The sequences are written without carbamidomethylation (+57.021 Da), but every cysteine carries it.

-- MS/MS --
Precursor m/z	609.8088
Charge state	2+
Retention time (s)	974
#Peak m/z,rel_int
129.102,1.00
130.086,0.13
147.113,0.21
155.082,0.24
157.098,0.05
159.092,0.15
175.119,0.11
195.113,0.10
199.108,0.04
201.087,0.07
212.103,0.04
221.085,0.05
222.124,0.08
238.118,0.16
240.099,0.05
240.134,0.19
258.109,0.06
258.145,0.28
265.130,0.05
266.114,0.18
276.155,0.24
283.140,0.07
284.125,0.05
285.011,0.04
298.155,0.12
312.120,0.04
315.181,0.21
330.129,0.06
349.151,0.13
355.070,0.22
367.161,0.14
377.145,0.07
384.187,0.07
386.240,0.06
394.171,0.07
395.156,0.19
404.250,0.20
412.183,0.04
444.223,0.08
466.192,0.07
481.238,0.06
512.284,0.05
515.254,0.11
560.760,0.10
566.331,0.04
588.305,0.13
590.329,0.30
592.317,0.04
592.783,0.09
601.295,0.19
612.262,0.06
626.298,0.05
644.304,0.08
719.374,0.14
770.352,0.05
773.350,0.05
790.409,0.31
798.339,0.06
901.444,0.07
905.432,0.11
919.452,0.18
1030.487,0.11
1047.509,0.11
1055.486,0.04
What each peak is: y1-H2O at 129.102, y6 at 790.409, y4 at 590.329, y2-H2O at 258.145, y2 at 276.155, y1 at 147.113, y3 at 404.250, parent-NH3²⁺ at 601.295, y7 at 919.452, immonium W at 159.092, y5 at 719.374, y1-NH3 at 130.086, y8-H2O²⁺ at 515.254, y8-NH3 at 1030.487, y8 at 1047.509, EWK internal at 444.223, b2-NH3 at 283.140, y7-H2O at 901.444, EAE internal at 330.129, b5-NH3 at 612.262, y3-H2O at 386.240, b6-NH3 at 798.339, b8-NH3 at 1055.486, b3-NH3 at 412.183, EAE-H2O internal at 312.120
Likeliest peptide: [+43.0058]-KQEAEWKEK, confident
Molecular formula: C53H83N15O18; From protein: Clathrin light chain A (CLTA, P09496); Residues: 130-138; Organism: Homo sapiens; Precursor neutral mass: 1217.603 Da; Residues the ladder does not order: none

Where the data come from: This one is from Homo sapiens. The protein sample was treated with trypsin for digestion. Peptide fragmentation: HCD.